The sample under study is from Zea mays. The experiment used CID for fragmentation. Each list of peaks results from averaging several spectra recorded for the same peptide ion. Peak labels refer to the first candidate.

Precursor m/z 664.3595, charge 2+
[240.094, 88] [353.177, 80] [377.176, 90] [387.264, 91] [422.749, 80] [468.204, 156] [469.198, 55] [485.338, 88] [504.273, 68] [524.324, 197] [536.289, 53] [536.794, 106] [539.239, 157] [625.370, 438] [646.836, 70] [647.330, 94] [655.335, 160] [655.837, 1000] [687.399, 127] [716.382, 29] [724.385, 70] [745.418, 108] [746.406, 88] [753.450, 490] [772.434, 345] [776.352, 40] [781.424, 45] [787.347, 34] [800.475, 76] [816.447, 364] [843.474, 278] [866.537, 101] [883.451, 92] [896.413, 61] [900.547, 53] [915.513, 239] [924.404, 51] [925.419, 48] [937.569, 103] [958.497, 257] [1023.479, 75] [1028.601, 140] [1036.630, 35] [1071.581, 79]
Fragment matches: 387.264 -> y3+, 524.324 -> y4+, 625.370 -> y5+, 772.434 -> y6+, 843.474 -> y7+, 958.497 -> y8+, 1071.581 -> y9+, 536.289 -> y9++, 240.094 -> b2-NH3+, 353.177 -> b3-NH3+, 468.204 -> b4-NH3+, 539.239 -> b5-NH3+, 787.347 -> b7-NH3+, 924.404 -> b8-NH3+, 1023.479 -> b9-NH3+, 655.837 -> precursor-NH3++, 925.419 -> b8-NH3+ isotope
Candidate peptides: {"QQLDAFTHVLR": "99%"}
Matched intensity: 53%; Bond coverage: 7 of 10